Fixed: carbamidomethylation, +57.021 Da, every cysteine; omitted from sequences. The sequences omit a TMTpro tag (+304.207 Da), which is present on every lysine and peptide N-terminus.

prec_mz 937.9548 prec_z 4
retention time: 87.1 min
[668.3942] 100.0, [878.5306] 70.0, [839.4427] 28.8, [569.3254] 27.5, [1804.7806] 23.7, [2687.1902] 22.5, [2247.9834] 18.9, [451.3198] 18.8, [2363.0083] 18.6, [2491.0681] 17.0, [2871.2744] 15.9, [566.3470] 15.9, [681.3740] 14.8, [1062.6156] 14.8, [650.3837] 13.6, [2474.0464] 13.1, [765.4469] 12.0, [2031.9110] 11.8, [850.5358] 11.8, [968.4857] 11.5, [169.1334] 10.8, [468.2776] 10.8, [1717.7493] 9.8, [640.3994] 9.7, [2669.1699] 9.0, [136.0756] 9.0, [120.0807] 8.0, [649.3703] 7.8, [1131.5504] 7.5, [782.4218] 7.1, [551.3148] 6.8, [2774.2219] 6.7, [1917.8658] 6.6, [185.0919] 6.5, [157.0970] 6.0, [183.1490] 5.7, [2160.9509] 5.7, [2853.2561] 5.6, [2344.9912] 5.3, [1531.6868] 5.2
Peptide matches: {"YTVPLPSPVQDSENLSGESGSFYEGTDDK, carrying a sodium ion in place of a proton (+21.982 Da) at an undetermined site": "probable"}
Precursor neutral mass: 3747.790 Da
Annotated peaks:
* 668.3942 = b3
* 878.5306 = b5
* 839.4427 = y5
* 569.3254 = b2
* 1804.7806 = y14
* 2687.1902 = y22
* 2247.9834 = y18
* 451.3198 = y1
* 2363.0083 = y19
* 2491.0681 = y20
* 2871.2744 = y24
* 566.3470 = y2
* 681.3740 = y3
* 1062.6156 = b7
* 650.3837 = b3-H2O
* 2474.0464 = y20-NH3
* 765.4469 = b4
* 2031.9110 = y16
* 850.5358 = a5
* 968.4857 = y6
* 468.2776 = b1
* 1717.7493 = y13
* 640.3994 = a3
* 2669.1699 = y22-H2O
* 136.0756 = imm Y
* 120.0807 = imm F
* 1131.5504 = y7
* 782.4218 = y4
* 551.3148 = b2-H2O
* 2774.2219 = y23
* 1917.8658 = y15
* 185.0919 = PS internal
* 157.0970 = PS-CO internal
* 2160.9509 = y17
* 2853.2561 = y24-H2O
* 2344.9912 = y19-H2O

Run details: The sample was taken from Rattus norvegicus. Experimental condition: material: hippocampus; time: young adult (8 weeks old at start); tmt mix: ethanol gavage and water gavage rats; fraction: 19. The enzyme used for digestion was trypsin. Analysis was carried out on Q Exactive HF.